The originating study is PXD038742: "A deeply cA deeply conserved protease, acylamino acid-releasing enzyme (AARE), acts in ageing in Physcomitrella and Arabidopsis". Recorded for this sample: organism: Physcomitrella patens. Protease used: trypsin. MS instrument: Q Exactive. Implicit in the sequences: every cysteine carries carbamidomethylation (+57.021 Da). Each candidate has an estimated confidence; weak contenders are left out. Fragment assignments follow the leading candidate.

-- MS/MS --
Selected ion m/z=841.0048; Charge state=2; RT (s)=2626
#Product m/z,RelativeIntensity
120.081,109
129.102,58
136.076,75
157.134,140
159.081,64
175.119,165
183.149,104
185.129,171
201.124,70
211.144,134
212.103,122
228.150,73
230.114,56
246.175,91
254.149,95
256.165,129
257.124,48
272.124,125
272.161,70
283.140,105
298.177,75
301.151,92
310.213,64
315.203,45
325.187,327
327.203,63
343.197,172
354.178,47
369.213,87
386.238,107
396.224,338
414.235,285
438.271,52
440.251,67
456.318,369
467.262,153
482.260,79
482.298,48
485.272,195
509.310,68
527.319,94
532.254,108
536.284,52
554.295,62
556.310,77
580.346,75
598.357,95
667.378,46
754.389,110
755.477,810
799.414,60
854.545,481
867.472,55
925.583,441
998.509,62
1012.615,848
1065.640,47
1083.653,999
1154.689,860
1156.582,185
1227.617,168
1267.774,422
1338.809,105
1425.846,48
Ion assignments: y1 = 175.12 | y7 = 755.48 | y8 = 854.55 | y9 = 925.58 | y10 = 1012.62 | y11 = 1083.65 | y12 = 1154.69 | y13 = 1267.77 | y14 = 1338.81 | y15 = 1425.85 | b2 = 185.13 | b3 = 256.17 | b4 = 343.20 | b5 = 414.24 | b6 = 527.32 | b7 = 598.36 | y11-18 = 1065.64 | b4-18 = 325.19 | b5-18 = 396.22 | b6-18 = 509.31 | b7-18 = 580.35 | a2 = 157.13 | a4 = 315.20 | a5 = 386.24 | internal SL = 201.12 | internal ASA-18 = 212.10 | internal ASA = 230.11 | internal IAS-18 = 254.15 | internal IAS = 272.16 | internal PSL = 298.18 | internal AASA = 301.15 | internal ALAA = 327.20
Likeliest peptide: AIASALAASAVPSLVLAR
Confidence: 99%
Modified residues: none | Molecular formula: C75H133N21O22 | Monoisotopic mass: 1679.9934 Da | Cleavages seen: 11 of 17 | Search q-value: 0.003 | Measured neutral mass: 1679.995 Da | Cleavage: one end was not made by the enzyme